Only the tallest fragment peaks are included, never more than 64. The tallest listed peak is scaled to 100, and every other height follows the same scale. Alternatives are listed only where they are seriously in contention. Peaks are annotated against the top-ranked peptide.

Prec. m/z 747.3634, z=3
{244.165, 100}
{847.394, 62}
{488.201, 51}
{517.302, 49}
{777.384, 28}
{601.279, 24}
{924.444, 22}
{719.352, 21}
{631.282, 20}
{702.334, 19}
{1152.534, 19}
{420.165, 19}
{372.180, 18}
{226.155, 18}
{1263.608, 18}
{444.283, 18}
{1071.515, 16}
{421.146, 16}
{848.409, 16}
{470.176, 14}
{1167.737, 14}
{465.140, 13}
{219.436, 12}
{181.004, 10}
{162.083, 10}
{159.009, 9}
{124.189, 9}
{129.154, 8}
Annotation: y2 +PK at 244.165; y4 +SI at 444.283; y7 +SDM at 777.384; y8 +F at 924.444; y10 +NN at 1152.534; b7 at 719.352; b8 +Q at 847.394; y2-H2O at 226.155; b4-H2O at 420.165; b4-NH3 at 421.146; b6-NH3 at 631.282; b7-NH3 at 702.334; b10-NH3 at 1071.515
Best match: QGHDPIAQLQNNFSDMSIPK [probable, 90%]
Elemental formula: C96H150N28O32S
Error: -0.4 ppm
Bonds covered: 7 of 19
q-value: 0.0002
Source protein: Protein Gawky isoform X1 (LOC113492080, A0A7E5VA61)
Species: Trichoplusia ni
Precursor neutral mass: 2239.068 Da
Order not fixed by the main ion series: Q1-A7, L9-Q10, S14-M16, S17-I18, P19-K20

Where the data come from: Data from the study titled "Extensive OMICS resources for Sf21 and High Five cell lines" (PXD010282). Species listed for the study: Spodoptera frugiperda and Trichoplusia ni. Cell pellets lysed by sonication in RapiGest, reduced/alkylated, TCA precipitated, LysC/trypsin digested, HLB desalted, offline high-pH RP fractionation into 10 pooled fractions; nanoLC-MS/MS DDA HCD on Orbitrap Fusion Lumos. The protein sample was treated with trypsin for digestion. Note that fragments of known charge are reported as if singly charged.